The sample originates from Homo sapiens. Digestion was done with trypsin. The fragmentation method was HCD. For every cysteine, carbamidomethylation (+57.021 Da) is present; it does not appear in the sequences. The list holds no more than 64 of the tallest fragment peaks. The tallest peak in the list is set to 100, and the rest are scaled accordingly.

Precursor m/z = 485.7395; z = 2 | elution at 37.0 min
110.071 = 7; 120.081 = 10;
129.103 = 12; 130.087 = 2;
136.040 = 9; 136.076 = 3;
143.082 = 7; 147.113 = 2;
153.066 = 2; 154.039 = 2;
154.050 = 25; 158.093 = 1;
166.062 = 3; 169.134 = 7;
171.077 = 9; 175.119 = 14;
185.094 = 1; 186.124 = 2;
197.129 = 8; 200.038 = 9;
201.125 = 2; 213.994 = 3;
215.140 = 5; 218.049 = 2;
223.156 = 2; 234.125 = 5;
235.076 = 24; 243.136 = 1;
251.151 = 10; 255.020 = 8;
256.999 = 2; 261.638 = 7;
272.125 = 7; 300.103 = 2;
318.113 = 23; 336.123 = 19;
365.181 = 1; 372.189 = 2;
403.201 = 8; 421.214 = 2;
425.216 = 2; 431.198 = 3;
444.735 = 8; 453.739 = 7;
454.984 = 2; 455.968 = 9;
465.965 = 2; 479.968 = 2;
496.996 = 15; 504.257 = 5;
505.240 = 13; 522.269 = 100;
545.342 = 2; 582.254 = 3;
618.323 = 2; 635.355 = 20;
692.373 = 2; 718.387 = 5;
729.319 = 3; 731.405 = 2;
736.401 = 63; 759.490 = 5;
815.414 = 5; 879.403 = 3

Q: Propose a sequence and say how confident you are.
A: SM(ox)TLPSYR
Assignment confidence: very high, 99%

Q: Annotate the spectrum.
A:
  136.08 Y immonium
  158.09 y_1-17
  171.08 b_2-64
  175.12 y_1
  185.09 int(PS)
  197.13 int(TL-18)
  215.14 int(TL)
  235.08 b_2
  261.64 y_4(2+)
  272.13 b_3-64
  318.11 b_3-18
  336.12 b_3
  425.22 y_3
  431.20 b_4-18
  453.74 parent-64(2+)
  504.26 y_4-18
  505.24 y_4-17
  522.27 y_4
  618.32 y_5-17
  635.36 y_5
  718.39 y_6-18
  736.40 y_6

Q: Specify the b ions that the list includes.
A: b2 and b3.

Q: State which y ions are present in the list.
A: y1, y3, y4, y5 and y6.